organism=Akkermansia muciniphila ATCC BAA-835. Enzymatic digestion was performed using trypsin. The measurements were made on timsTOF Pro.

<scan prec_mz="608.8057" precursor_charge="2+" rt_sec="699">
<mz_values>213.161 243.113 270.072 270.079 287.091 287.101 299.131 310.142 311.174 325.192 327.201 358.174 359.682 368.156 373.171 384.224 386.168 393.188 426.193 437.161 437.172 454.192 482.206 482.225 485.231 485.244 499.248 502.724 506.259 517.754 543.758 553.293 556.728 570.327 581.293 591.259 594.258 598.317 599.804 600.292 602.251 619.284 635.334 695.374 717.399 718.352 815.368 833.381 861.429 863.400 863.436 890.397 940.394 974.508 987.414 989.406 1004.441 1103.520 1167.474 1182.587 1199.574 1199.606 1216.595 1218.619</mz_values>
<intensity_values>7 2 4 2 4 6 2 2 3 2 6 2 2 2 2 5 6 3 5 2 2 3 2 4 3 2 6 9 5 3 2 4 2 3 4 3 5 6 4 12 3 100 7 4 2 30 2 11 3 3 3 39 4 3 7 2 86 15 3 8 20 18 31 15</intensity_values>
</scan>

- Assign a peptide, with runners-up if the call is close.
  {"IVNGDVPESMR": "90%"}

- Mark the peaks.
  213.161 = b2+; 310.142 = y5++; 327.201 = b3+; 359.682 = y6++; 384.224 = b4+; 386.168 = int VNGD; 393.188 = y3+; 482.225 = b5-NH3+; 499.248 = b5+; 502.724 = y9++; 581.293 = b6-NH3+; 598.317 = b6+; 599.804 = precursor-H2O++; 600.292 = precursor-NH3++; 602.251 = y5-NH3+; 619.284 = y5+; 695.374 = b7+; 718.352 = y6+; 815.368 = y7-H2O+; 833.381 = y7+; 890.397 = y8+; 987.414 = y9-NH3+; 1004.441 = y9+; 1103.520 = y10+; 1216.595 = precursor+

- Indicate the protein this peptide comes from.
  Chaperone protein ClpB (clpB, B2UQD4), residues 222 to 232.

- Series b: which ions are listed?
  b2, b3, b4, b5, b6 and b7.

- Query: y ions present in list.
  y3, y5, y6, y7, y8, y9 and y10.

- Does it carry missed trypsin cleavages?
  No missed cleavages.